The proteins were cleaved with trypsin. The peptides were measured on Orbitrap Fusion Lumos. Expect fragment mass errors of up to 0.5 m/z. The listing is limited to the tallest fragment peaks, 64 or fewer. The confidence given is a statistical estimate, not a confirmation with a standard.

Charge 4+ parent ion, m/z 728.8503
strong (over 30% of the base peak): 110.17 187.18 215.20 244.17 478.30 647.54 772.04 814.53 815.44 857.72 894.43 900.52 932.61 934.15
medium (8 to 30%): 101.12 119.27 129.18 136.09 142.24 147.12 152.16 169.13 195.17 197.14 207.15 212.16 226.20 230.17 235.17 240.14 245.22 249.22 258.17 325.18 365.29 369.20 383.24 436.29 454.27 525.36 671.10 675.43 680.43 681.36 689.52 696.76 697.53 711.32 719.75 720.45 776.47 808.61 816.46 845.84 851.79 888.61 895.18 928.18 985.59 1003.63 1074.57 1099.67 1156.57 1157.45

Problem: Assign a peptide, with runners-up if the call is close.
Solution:
1. LTQEQMDNFRQEVHGNGLSSYPHPK | 99%

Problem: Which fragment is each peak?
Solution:
- imm H, 110.17
- y1-H2O, 129.18
- imm Y, 136.09
- y1, 147.12
- a2, 187.18
- b2-H2O, 197.14
- b2, 215.20
- y2-H2O, 226.20
- y2, 244.17
- b3-H2O, 325.18
- b4-H2O, 454.27
- y4, 478.30
- y12^2, 647.54
- y13^2 or b11^2, 696.76
- y6-NH3, 711.32
- y20^3, 772.04
- y21^3, 814.53
- y7, 815.44
- y7 M+1, 816.46
- y22^3, 857.72
- y23^3, 900.52
- y24^3, 934.15
- y9, 985.59
- y10, 1099.67
- y11, 1156.57
- y11 M+1, 1157.45

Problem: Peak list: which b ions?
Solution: b2.

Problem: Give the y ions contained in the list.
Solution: y1, y2, y4, y7, y9, y10, y11, y12, y20, y21, y22, y23 and y24.